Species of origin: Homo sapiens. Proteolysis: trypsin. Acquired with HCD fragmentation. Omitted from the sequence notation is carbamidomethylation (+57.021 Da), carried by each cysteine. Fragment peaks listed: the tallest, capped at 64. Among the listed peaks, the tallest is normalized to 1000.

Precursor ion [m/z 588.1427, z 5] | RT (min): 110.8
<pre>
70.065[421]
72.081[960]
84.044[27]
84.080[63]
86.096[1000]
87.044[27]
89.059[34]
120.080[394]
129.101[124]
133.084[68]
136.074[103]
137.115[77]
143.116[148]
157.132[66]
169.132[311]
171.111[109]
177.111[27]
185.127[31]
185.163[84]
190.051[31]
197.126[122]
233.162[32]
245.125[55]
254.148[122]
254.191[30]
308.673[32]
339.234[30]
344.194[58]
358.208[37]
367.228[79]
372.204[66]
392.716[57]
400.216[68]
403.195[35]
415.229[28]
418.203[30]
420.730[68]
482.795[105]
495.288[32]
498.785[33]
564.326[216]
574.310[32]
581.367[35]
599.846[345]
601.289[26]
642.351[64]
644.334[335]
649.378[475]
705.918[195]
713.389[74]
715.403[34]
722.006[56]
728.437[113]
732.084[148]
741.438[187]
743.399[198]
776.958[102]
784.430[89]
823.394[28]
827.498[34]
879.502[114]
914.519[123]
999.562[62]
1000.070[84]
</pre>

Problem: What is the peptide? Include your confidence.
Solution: AKEAPFVPVGIAGFAAIVAYGLYKLKSR [99%]

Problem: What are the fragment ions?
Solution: 86.096: immonium L/I; 72.081: immonium V; 649.378: y11²⁺; 70.065: immonium P; 120.080: immonium F; 599.846: y10²⁺; 644.334: b6; 169.132: int(VP-CO); 564.326: y9²⁺; 743.399: b7; 705.918: y12²⁺; 741.438: y13²⁺; 143.116: int(GI-CO); 732.084: y21³⁺; 914.519: y17²⁺; 254.148: int(PVG); 197.126: int(VP); 171.111: int(GI); 482.795: y8²⁺; 136.074: immonium Y; 776.958: y14²⁺; 1000.070: y19²⁺ isotope; 367.228: int(PVGI); 400.216: b4; 420.730: b8²⁺; 157.132: int(IA-CO); 372.204: b7²⁺; 84.080: immonium K-NH3; 999.562: y19²⁺; 344.194: int(PFV); 245.125: y2-NH3; 715.403: a7; 495.288: int(PVGIAG); 185.127: int(IA); 415.229: int(APFV); 84.044: immonium E-H2O